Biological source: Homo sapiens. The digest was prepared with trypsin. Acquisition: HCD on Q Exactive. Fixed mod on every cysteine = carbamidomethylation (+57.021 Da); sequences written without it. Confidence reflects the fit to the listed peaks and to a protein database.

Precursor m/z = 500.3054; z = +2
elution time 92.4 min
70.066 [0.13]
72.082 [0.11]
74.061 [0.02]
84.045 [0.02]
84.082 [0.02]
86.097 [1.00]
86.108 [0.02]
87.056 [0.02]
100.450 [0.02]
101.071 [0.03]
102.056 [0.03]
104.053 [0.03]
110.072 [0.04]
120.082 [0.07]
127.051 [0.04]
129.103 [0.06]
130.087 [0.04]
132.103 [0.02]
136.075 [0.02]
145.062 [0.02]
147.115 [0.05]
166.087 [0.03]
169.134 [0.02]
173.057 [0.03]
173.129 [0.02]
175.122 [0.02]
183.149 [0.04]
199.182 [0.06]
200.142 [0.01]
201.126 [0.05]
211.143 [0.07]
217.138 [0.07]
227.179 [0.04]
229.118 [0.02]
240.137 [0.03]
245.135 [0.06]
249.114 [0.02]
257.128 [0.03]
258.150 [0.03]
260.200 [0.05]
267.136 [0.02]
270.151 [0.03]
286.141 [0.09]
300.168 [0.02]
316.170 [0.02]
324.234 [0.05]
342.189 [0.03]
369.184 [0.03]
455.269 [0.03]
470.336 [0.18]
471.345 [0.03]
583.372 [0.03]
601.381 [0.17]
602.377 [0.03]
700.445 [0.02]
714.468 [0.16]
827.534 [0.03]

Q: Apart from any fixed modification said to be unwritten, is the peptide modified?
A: No, none to report.

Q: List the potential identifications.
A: GDILMPLLK, confident

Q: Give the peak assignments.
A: imm(L/I) = 86.097, y4+ = 470.336, y5+ = 601.381, y6+ = 714.468, imm(P) = 70.066, b3+ = 286.141, int LM-CO = 217.138, int LM = 245.135, int IL-CO = 199.182, y1-H2O+ = 129.103, y1+ = 147.115, y2+ = 260.200, int IL = 227.179, y1-NH3+ = 130.087, b2+ = 173.057, int LMP = 342.189, a3+ = 258.150, imm(M) = 104.053, y7+ = 827.534, a2+ = 145.062, imm(K-NH3) = 84.082

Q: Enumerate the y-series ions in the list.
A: y1, y2, y4, y5, y6 and y7.

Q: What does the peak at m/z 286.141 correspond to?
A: The peak at m/z 286.141 is the ion b3+, which here means the first 3 residues (GDI), charge 1+.